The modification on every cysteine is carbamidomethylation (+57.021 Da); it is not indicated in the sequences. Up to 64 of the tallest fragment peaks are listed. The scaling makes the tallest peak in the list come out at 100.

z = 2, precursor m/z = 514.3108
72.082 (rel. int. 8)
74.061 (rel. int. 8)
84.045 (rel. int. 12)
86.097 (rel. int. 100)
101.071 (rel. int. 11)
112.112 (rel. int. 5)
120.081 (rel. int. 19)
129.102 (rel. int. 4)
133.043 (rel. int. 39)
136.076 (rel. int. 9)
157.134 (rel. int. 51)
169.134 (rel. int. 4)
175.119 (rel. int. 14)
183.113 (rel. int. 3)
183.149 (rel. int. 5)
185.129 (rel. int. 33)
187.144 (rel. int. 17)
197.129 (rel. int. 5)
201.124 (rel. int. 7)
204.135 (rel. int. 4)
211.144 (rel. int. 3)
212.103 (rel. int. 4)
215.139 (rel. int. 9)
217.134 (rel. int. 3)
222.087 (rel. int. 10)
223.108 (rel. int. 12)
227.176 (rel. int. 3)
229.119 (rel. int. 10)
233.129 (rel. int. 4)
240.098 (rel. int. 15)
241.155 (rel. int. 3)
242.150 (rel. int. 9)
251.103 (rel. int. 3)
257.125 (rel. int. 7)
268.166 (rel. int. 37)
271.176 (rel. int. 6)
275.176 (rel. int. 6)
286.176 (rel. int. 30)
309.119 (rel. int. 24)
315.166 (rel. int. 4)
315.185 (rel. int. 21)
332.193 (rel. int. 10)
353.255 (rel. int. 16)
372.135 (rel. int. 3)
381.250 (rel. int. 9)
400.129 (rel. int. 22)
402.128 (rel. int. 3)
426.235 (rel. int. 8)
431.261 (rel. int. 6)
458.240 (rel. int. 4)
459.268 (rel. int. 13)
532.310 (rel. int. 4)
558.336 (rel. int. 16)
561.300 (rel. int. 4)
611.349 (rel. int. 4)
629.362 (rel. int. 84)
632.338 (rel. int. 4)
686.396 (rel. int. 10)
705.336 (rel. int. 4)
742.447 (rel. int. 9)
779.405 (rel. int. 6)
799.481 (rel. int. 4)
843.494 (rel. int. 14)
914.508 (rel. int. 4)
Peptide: ALTLPTVQGK
Posterior probability: 0.99
Not ruled out: none
PTMs: none
Elemental formula: C46H82N12O14
Calculated mass: 1026.6073 Da
Precursor mass error: -0.3 ppm
Matched intensity: 62%
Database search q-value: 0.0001
Source protein: Metalloprotease slr0863 (slr0863, P73754)
Residues: 219-228
Precursor neutral mass: 1026.607 Da
Residues whose order the peaks leave open: A1-L2, G9-K10
What each peak is:
* 72.082 = imm(V)
* 74.061 = imm(T)
* 84.045 = imm(Q-NH3)
* 86.097 = imm(L/I)
* 101.071 = imm(Q)
* 129.102 = y(1)-H2O+
* 157.134 = a(2)+
* 183.113 = int TV-H2O
* 183.149 = int LP-CO
* 185.129 = b(2)+
* 187.144 = int LT-CO
* 197.129 = int LT-H2O
* 201.124 = int TV
* 204.135 = y(2)+
* 211.144 = int LP
* 215.139 = int LT
* 268.166 = b(3)-H2O+
* 286.176 = b(3)+
* 315.166 = y(3)-NH3+
* 315.185 = y(6)++
* 332.193 = y(3)+
* 381.250 = b(4)-H2O+
* 426.235 = int PTVQ
* 431.261 = y(4)+
* 532.310 = y(5)+
* 611.349 = y(6)-H2O+
* 629.362 = y(6)+
* 742.447 = y(7)+
* 843.494 = y(8)+

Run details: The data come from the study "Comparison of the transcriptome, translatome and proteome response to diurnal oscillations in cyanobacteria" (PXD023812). The sample originates from Synechocystis sp. PCC 6803 substr. GT-I. Recorded for this sample: strain: PCC 6803 substrain GT-I; material: cells; medium: BG-11; setting: turbidostat photobioreactor, artificial day-night light regime, 7% CO2. Cleaved with trypsin. The spectra come from Q Exactive HF, and fragmentation was by HCD.